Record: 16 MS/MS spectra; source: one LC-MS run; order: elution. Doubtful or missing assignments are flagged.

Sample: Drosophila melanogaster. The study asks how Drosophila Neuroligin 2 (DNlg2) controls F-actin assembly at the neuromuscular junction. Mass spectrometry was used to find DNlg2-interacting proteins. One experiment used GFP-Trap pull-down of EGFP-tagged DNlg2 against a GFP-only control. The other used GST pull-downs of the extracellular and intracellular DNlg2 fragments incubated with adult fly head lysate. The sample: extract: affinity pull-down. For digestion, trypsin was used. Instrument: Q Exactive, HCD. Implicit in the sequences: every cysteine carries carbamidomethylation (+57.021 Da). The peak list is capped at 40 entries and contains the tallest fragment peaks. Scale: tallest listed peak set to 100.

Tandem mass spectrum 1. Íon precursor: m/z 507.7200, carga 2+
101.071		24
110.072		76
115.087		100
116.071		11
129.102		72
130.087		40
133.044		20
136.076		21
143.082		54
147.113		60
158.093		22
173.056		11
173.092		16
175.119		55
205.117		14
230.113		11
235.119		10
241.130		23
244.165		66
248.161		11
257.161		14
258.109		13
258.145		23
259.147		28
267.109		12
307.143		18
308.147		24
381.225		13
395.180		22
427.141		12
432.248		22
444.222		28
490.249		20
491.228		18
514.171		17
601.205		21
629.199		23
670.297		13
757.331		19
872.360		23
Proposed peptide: AADSCEHPK 0.99
Explained intensity: 57%
Fragment annotation: y1 = 147.113, y2 = 244.165, y3 = 381.225, y5 = 670.297, y6 = 757.331, y7 = 872.360, b2 = 143.082, b3 = 258.109, y1-18 = 129.102, y1-17 = 130.087, a2 = 115.087, a3 = 230.113, HP internal = 235.119, EH internal = 267.109, CEH internal = 427.141, SCEH internal = 514.171, imm H = 110.072, imm C(cam) = 133.044

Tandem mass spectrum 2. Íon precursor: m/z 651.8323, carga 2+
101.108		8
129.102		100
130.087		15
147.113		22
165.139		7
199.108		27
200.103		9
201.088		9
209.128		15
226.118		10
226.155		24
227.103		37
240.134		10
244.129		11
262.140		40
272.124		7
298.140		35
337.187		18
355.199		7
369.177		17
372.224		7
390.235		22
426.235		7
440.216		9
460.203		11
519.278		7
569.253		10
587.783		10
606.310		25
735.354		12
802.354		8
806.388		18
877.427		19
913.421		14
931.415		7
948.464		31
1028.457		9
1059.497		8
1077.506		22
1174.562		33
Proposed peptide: KPEAAAESEKDK 0.99
Explained intensity: 92%
Fragment annotation: y1 = 147.113, y2 = 262.140, y3 = 390.235, y4 = 519.278, y5 = 606.310, y6 = 735.354, y7 = 806.388, y8 = 877.427, y9 = 948.464, y10 = 1077.506, y11 = 1174.562, y11^2 = 587.783, b2 = 226.155, b3 = 355.199, b4 = 426.235, b9 = 913.421, y1-18 = 129.102, y1-17 = 130.087, y2-18 = 244.129, y3-18 = 372.224, y10-18 = 1059.497, b2-17 = 209.128, b3-18 = 337.187, a1 = 101.108, PE-28 internal = 199.108, EA internal = 201.088, PE internal = 227.103, EAA internal = 272.124, PEA internal = 298.140, PEAA internal = 369.177, PEAAA internal = 440.216, SEKD internal = 460.203, PEAAAE internal = 569.253

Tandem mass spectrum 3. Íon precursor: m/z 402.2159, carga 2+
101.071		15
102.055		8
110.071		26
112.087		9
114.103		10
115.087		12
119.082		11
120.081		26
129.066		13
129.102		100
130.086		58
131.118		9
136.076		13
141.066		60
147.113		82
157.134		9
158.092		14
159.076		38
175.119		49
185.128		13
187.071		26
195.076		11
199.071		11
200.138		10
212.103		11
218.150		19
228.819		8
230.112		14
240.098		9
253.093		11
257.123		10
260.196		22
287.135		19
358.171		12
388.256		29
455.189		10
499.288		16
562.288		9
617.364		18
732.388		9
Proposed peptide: ADTQGAIK 0.99
Explained intensity: 54%
Fragment annotation: y1 = 147.113, y2 = 260.196, y4 = 388.256, y6 = 617.364, y7 = 732.388, b2 = 187.071, y1-18 = 129.102, y1-17 = 130.086, y5-17 = 499.288, b5-18 = 455.189, a2 = 159.076, QGA internal = 257.123, TQG internal = 287.135, TQGA internal = 358.171, imm Q = 101.071

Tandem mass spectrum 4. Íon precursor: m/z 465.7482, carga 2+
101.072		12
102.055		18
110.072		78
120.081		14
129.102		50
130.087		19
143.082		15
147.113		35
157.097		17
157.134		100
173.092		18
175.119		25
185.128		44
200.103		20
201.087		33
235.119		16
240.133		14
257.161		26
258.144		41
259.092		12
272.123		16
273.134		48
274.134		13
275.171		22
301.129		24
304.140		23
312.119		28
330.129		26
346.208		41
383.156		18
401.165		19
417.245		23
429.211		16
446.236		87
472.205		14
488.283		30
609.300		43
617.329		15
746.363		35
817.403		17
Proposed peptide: LAEEAAAQK 0.99
Explained intensity: 53%
Fragment annotation: y1 = 147.113, y2 = 275.171, y3 = 346.208, y4 = 417.245, y5 = 488.283, y6 = 617.329, y7 = 746.363, y8 = 817.403, b2 = 185.128, y1-18 = 129.102, y1-17 = 130.087, y2-18 = 257.161, y2-17 = 258.144, a2 = 157.134, EAA internal = 272.123, AEE-18 internal = 312.119, AEE internal = 330.129, AEEA internal = 401.165, imm Q = 101.072, imm E = 102.055

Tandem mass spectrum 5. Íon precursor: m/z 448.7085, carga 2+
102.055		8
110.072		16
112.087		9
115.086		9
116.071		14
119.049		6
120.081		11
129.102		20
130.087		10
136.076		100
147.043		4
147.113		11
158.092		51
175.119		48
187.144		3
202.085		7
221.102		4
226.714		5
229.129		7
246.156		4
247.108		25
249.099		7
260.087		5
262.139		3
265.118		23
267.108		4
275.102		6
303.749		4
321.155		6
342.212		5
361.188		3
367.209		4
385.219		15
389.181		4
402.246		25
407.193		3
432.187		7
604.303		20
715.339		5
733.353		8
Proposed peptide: YESDGVAR 0.99
Explained intensity: 63%
Fragment annotation: y1 = 175.119, y2 = 246.156, y4 = 402.246, y6 = 604.303, y7 = 733.353, y1-17 = 158.092, y2-17 = 229.129, y4-17 = 385.219, y7-18 = 715.339, b2-18 = 275.102, a2 = 265.118, SDG internal = 260.087, imm E = 102.055, imm R-17 = 112.087, imm Y = 136.076

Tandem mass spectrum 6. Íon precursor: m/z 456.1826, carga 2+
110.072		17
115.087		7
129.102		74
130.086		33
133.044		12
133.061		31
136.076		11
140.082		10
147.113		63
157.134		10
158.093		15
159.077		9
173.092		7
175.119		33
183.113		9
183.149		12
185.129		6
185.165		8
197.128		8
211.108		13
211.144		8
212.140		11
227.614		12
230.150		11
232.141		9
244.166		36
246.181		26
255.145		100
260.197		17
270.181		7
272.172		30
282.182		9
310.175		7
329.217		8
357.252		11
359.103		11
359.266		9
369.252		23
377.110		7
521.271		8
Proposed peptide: DCDTCIK 0.95
Explained intensity: 28%
Fragment annotation: y1 = 147.113, y2 = 260.197, y4 = 521.271, y1-18 = 129.102, y1-17 = 130.086, imm C(cam) = 133.044

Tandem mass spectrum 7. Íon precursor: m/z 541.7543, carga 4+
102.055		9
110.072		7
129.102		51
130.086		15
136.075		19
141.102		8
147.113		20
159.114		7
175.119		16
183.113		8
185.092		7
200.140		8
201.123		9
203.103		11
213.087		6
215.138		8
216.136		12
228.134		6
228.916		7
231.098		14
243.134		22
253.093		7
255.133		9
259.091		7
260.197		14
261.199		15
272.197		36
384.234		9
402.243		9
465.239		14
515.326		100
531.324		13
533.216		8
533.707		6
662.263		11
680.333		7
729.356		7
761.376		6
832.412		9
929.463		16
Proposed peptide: SKSDEDITEETPADDKVER 0.90
Explained intensity: 18%
Fragment annotation: y1 = 175.119, y4 = 531.324, y6 = 761.376, y7 = 832.412, y8 = 929.463, y8^2 = 465.239, b2 = 216.136, b6 = 662.263, imm E = 102.055

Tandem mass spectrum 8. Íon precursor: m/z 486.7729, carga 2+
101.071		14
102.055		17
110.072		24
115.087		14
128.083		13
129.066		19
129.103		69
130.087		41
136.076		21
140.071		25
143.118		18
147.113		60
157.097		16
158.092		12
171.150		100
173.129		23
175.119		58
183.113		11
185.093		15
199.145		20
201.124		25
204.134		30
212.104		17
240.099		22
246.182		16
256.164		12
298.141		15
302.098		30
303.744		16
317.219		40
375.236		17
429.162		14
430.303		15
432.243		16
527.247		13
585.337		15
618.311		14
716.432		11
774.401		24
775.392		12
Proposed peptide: VVGVADDIGK 0.99
Explained intensity: 47%
Fragment annotation: y1 = 147.113, y2 = 204.134, y3 = 317.219, y4 = 432.243, y6 = 618.311, y8 = 774.401, b2 = 199.145, b3 = 256.164, y1-18 = 129.103, y1-17 = 130.087, a2 = 171.150, ADD internal = 302.098

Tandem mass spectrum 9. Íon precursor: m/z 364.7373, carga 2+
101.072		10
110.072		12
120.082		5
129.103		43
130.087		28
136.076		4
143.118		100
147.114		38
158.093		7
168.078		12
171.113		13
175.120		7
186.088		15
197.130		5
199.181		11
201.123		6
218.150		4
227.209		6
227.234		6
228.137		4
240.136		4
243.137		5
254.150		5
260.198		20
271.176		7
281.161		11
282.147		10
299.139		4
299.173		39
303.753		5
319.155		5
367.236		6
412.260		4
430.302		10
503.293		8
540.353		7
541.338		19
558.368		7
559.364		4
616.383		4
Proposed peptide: AVQGLIK 0.40; or AVQGLLK 0.40
I/L variants: identical fragment masses.
Fragment annotation for the first candidate: y1 = 147.114, y2 = 260.198, y4 = 430.302, y5 = 558.368, b2 = 171.113, b3 = 299.173, y1-18 = 129.103, y1-17 = 130.087, y5-17 = 541.338, b3-18 = 281.161, b3-17 = 282.147, a2 = 143.118, a3 = 271.176, QG-28 internal = 158.093, QG internal = 186.088, VQ internal = 228.137, QGLI internal = 412.260, imm Q = 101.072

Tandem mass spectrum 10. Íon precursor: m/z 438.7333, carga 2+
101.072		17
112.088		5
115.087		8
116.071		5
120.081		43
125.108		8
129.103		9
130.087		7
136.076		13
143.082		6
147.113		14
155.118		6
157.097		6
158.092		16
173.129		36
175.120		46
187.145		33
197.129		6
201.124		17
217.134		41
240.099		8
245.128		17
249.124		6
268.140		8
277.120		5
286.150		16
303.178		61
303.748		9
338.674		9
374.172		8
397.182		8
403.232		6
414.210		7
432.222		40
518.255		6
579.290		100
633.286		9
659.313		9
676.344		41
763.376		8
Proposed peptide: LSPFEQR 0.99
Explained intensity: 76%
Fragment annotation: y1 = 175.120, y2 = 303.178, y3 = 432.222, y4 = 579.290, y5 = 676.344, y5^2 = 338.674, y6 = 763.376, b2 = 201.124, y1-17 = 158.092, y2-17 = 286.150, y3-18 = 414.210, y5-17 = 659.313, a2 = 173.129, PF-28 internal = 217.134, PF internal = 245.128, FE-28 internal = 249.124, FE internal = 277.120, PFE internal = 374.172, imm Q = 101.072, imm R-17 = 112.088, imm F = 120.081

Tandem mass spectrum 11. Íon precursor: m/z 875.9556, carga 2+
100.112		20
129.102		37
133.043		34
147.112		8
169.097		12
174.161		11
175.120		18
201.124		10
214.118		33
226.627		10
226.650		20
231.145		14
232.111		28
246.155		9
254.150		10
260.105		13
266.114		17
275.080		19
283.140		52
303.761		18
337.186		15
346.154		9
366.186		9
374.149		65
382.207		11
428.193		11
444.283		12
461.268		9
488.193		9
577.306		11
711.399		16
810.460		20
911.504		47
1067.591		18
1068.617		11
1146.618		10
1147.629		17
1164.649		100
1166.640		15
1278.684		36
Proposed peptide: VNCVNPGVTVTNLHAR 0.99
Explained intensity: 63%
Fragment annotation: y1 = 175.120, y2 = 246.155, y6 = 711.399, y7 = 810.460, y8 = 911.504, y10 = 1067.591, y11 = 1164.649, y12 = 1278.684, b2 = 214.118, b3 = 374.149, y3-17 = 366.186, y11-18 = 1146.618, y11-17 = 1147.629, a3 = 346.154, VT internal = 201.124, CV-28 internal = 232.111, PGV internal = 254.150, CV internal = 260.105, NC internal = 275.080, NCVN internal = 488.193, imm C(cam) = 133.043

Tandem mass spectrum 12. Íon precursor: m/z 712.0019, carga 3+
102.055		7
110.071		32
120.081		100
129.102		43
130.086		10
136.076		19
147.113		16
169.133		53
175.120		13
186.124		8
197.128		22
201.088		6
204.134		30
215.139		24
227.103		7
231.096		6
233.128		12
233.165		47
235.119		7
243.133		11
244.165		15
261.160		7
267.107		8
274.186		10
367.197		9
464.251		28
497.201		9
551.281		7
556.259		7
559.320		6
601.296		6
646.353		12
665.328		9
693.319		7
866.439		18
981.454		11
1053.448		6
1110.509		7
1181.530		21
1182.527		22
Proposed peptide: FLPVTEEHPTGNCTSPYGK 0.90
Explained intensity: 75%
Fragment annotation: y1 = 147.113, y2 = 204.134, y3 = 367.197, y4 = 464.251, y5 = 551.281, y11 = 1181.530, b2 = 261.160, y1-18 = 129.102, y1-17 = 130.086, y2-18 = 186.124, a2 = 233.165, PV-28 internal = 169.133, PV internal = 197.128, TE internal = 231.096, HP internal = 235.119, EH internal = 267.107, TEEH internal = 497.201, PVTEE internal = 556.259, PVTEEH internal = 693.319, imm E = 102.055, imm H = 110.071, imm F = 120.081, imm Y = 136.076, y11 M+1 = 1182.527
Probable co-eluting peptide: ELAEDGYSGVEVR (2+, m/z 712.34): y1 = 175.120, b2 = 243.133, y2 = 274.186, y5 = 559.320, y6 = 646.353, y8 = 866.439, y10 = 1110.509

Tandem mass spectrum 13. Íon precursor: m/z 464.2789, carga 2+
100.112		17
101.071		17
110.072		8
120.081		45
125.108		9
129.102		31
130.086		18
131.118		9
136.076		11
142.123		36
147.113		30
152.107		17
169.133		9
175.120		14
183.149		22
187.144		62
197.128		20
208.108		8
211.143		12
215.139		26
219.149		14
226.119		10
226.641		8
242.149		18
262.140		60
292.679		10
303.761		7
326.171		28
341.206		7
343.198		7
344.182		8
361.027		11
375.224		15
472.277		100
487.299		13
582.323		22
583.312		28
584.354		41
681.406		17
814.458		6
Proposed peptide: LTIQPLDK 0.99
Explained intensity: 62%
Fragment annotation: y1 = 147.113, y2 = 262.140, y3 = 375.224, y4 = 472.277, b2 = 215.139, y1-18 = 129.102, y1-17 = 130.086, y5-18 = 582.323, y5-17 = 583.312, b2-18 = 197.128, a2 = 187.144, PL-28 internal = 183.149, PL internal = 211.143, QP internal = 226.119, IQ internal = 242.149, PLD internal = 326.171, TIQ internal = 343.198, imm Q = 101.071

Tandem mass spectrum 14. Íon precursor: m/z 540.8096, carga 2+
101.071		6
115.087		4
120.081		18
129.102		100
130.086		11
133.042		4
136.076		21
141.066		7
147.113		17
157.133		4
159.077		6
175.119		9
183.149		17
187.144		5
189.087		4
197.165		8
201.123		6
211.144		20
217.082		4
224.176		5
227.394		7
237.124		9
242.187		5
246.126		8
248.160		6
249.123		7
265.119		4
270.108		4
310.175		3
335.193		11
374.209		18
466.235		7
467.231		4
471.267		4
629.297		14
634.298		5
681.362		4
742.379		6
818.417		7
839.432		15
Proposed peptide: KLPLYMSTK 0.99
Explained intensity: 56%
Fragment annotation: y1 = 147.113, y2 = 248.160, y3 = 335.193, y4 = 466.235, y5 = 629.297, y6 = 742.379, y7 = 839.432, b2 = 242.187, y1-18 = 129.102, y1-17 = 130.086, b2-18 = 224.176, PLY internal = 374.209, imm Y = 136.076

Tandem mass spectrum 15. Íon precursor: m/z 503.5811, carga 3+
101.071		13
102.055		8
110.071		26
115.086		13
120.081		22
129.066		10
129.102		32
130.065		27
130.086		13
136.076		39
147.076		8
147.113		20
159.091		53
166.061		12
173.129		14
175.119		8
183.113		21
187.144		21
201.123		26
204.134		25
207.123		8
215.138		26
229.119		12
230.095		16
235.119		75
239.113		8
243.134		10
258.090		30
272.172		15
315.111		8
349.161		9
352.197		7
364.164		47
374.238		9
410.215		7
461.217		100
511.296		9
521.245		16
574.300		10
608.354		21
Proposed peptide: LDPHTGQWLPCGK 0.99
Explained intensity: 47%
Fragment annotation: y1 = 147.113, y2 = 204.134, y3 = 364.164, y4 = 461.217, y5 = 574.300, b2 = 229.119, y1-18 = 129.102, y1-17 = 130.086, a2 = 201.123, PCG internal = 315.111, PHTGQ internal = 521.245, imm Q = 101.071, imm H = 110.071, imm W = 159.091

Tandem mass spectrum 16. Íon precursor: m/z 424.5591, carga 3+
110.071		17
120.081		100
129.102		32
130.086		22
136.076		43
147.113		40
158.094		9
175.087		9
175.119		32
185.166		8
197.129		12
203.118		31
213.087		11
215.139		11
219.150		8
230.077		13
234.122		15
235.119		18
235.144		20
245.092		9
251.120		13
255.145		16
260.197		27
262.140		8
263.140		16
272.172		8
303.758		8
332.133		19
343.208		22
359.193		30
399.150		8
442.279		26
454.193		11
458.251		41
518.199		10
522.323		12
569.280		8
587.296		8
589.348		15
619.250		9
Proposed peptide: HPDADTLYVLK 0.90
Explained intensity: 33%
Fragment annotation: y1 = 147.113, y2 = 260.197, y4 = 522.323, b2 = 235.119, y1-18 = 129.102, y1-17 = 130.086, b3-18 = 332.133, b5-18 = 518.199, b6-18 = 619.250, PDAD internal = 399.150, imm H = 110.071, imm Y = 136.076